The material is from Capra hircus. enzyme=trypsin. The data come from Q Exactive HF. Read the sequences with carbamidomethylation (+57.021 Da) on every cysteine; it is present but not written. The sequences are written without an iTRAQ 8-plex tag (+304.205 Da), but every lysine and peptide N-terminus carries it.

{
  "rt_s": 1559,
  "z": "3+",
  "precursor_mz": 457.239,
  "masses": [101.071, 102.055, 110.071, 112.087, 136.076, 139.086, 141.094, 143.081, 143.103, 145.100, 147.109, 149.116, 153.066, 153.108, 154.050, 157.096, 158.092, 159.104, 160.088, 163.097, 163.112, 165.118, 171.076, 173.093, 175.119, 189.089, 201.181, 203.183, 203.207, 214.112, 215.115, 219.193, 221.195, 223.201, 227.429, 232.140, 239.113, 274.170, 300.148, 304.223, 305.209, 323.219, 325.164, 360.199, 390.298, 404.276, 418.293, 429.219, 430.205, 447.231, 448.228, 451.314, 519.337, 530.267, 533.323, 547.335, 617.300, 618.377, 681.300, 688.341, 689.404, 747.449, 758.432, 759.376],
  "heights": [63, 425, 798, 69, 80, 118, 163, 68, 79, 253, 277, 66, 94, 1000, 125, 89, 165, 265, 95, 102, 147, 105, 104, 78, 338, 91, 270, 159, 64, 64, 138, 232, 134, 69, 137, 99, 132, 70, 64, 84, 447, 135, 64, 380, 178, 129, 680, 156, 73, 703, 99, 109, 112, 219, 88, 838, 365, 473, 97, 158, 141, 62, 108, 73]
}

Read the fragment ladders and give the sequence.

The 3+ precursor at m/z 457.239 corresponds to a neutral mass of 1368.695 Da.

We read the y series from the C-terminus, starting from water plus a proton (19.018):
y1 175.119: +156.101 = R
y2 232.140: +57.021 = G
y 360.199: +128.059 = perhaps Q, or A + G (order unknown)
y 447.231: +87.032 = S
y 681.300: +234.069 = perhaps M(+15.99) + S (order unknown)
Beyond the last y ion, up to the whole peptide (MH+): 688.40 = a gap, not read here

Reading from the N-terminal end, the b series starts at a proton (1.007):
b1 418.293: +417.286 = L/I with the terminal +304.21
b2 547.335: +129.042 = E
b3 618.377: +71.042 = A
b4 689.404: +71.027 = A

Result: LEAA[234.069]S[128.059]GR, incomplete where a mass is shown. I and L are not distinguished.

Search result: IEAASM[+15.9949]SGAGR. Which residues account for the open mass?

234.069 = SM[+15.9949] (calculated 234.067)
128.059 = GA (calculated 128.059)
Calculated mass 1368.697 Da; observed 1368.695 Da.

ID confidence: very high, 99%
Fragment ions: 175.119: y1; 232.140: y2; 360.199: y4; 447.231: y5; 681.300: y7; 418.293: b1; 547.335: b2; 618.377: b3; 689.404: b4; 158.092: y1-NH3; 215.115: y2-NH3; 429.219: y5-H2O; 430.205: y5-NH3; 530.267: y6-CH4SO; 617.300: y7-CH4SO; 759.376: y9-CH4SO; 758.432: b5-H2O; 390.298: a1; 519.337: a2; 102.055: Imm-E; 112.087: Imm-R-NH3